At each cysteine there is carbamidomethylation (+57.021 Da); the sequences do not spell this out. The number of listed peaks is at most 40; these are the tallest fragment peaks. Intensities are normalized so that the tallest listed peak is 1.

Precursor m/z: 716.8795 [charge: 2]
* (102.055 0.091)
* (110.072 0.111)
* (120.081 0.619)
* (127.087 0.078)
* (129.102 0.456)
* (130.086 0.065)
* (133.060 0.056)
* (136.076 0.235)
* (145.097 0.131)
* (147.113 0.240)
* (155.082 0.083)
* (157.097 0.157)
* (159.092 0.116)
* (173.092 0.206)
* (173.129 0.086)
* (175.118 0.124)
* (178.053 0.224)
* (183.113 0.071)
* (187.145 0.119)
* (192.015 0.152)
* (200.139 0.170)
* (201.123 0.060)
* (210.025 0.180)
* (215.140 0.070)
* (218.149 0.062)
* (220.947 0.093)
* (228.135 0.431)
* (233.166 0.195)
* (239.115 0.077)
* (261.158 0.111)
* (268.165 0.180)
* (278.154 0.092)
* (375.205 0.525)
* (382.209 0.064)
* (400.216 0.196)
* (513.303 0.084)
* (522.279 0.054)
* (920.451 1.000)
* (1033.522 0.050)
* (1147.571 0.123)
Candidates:
  ATLNLPETAFPMK (confidence 99%)
Modifications: none
Theoretical neutral mass: 1431.7432 Da
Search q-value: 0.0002
Stretches of unproven order: A1-T2, P6-A9
Labelled peaks: immonium E 102.055 | immonium F 120.081 | y1-H2O 129.102 | y1-NH3 130.086 | a2 145.097 | y1 147.113 | b2-H2O 155.082 | b2 173.092 | internal TL-CO 187.145 | internal LN-CO 200.139 | internal TL 215.140 | internal LN 228.135 | b3-H2O 268.165 | y2 278.154 | y3 375.205 | b4-H2O 382.209 | b4 400.216 | b5 513.303 | y4 522.279 | y8 920.451 | y9 1033.522 | y10 1147.571

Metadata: The digesting enzyme was trypsin. For these measurements the instrument was Orbitrap Fusion. The software merged each recognised isotope cluster into one peak at charge 1.